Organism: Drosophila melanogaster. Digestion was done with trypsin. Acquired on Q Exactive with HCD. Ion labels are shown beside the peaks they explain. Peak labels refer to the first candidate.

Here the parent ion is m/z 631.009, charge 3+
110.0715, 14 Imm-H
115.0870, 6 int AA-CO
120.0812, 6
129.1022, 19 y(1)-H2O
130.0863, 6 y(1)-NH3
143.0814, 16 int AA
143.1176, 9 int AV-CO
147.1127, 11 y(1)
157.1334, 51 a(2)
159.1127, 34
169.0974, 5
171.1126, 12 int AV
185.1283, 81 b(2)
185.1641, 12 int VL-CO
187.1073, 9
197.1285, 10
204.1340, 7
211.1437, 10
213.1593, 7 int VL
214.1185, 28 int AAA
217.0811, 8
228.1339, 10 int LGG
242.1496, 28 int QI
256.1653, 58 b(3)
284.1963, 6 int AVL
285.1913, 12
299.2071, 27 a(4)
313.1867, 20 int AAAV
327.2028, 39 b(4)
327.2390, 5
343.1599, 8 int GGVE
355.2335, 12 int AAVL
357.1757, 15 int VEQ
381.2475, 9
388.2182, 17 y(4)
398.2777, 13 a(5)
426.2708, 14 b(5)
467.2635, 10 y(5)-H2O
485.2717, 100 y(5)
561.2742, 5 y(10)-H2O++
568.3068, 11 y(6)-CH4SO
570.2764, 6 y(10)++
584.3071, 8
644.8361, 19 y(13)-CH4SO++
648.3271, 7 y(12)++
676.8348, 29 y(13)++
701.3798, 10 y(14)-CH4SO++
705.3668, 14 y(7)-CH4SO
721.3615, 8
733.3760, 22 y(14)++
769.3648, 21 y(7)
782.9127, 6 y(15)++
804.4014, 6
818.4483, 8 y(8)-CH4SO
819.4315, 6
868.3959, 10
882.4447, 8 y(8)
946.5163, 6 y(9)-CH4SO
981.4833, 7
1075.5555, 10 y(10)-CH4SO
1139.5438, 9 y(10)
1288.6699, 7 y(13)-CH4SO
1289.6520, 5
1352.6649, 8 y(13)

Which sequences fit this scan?
LAAAVLGGVEQIHM(ox)PPGSK
Confidence in the match: very strong